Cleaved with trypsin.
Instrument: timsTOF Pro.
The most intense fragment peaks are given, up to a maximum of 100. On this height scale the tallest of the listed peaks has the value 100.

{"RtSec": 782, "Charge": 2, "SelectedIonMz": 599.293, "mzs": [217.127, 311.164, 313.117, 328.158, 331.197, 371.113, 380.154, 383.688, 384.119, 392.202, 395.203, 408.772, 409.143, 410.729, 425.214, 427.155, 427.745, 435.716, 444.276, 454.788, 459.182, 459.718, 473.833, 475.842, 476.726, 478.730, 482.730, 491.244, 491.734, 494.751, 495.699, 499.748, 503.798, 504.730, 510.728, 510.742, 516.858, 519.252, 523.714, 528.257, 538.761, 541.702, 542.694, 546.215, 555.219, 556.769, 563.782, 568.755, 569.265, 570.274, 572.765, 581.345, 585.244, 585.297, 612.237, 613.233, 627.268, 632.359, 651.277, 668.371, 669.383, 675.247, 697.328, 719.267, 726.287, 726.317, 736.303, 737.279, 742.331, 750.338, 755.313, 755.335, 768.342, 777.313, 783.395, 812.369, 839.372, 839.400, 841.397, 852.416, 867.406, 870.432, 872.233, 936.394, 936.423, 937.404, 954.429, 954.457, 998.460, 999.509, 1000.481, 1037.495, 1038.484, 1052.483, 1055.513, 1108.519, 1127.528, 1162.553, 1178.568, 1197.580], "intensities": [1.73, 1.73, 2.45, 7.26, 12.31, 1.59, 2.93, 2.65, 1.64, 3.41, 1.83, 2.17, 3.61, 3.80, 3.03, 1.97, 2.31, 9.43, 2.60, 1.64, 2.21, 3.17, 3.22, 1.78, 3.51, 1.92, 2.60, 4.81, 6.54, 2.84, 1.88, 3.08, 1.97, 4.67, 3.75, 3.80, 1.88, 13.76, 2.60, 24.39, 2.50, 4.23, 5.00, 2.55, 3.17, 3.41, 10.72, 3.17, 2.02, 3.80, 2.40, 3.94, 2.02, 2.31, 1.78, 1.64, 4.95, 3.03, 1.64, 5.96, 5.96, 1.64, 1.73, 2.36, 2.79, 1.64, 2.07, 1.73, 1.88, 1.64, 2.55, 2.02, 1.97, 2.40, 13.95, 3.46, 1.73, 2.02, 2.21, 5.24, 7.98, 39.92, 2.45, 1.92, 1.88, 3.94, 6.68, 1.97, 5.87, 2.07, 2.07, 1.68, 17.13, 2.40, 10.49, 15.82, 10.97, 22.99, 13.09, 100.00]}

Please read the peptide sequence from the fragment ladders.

Precursor m/z 599.293 at 2+ works out to 1196.571 Da neutral mass.

y series, read from the C-terminus, starting from water plus a proton (19.018):
y(n) 331.197: +312.179 = an open gap
y(n) 444.276: +113.079 = L/I
y(n) 581.345: +137.069 = H
y(n) 668.371: +87.026 = S
y(n) 783.395: +115.024 = D
y(n) 870.432: +87.037 = S
y(n) 1055.513: +185.081 = a mass that would fit A + N, or G + Q
Subtracting the last y ion from MH+: 142.07 = tentatively A + A

b ions in order from the N-terminus, measured from a proton (1.007):
b(n) 328.158: +327.151 = an open gap
b(n) 867.406: +539.248 = an open gap
b(n) 954.429: +87.023 = S
What is left from the last b ion to MH+ less water: 225.14 = a mass that would fit K + P

From these steps alone: {142.07}{185.081}SDSHLS{225.14}. Any L could be I.

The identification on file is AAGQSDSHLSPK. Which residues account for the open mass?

- AA: calculated 142.074, observed 142.07
- GQ: calculated 185.080, observed 185.081
- PK: calculated 225.148, observed 225.14
The peptide's calculated mass is 1196.579 Da.

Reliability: near certain
Peaks accounted for: 331.197 is y3, 444.276 is y4, 581.345 is y5, 668.371 is y6, 783.395 is y7, 392.202 is y7++, 870.432 is y8, 435.716 is y8++, 499.748 is y9++, 1055.513 is y10, 528.257 is y10++, 563.782 is y11++, 328.158 is b4, 867.406 is b9, 954.429 is b10, 383.688 is y7-NH3++, 852.416 is y8-H2O, 491.244 is y9-NH3++, 1037.495 is y10-H2O, 1038.484 is y10-NH3, 519.252 is y10-H2O++, 1108.519 is y11-H2O, 736.303 is b8-H2O, 737.279 is b8-NH3, 936.423 is b10-H2O, 937.404 is b10-NH3, 839.400 is a9, 1197.580 is p, 425.214 is int. SHLS, 427.155 is int. SDSH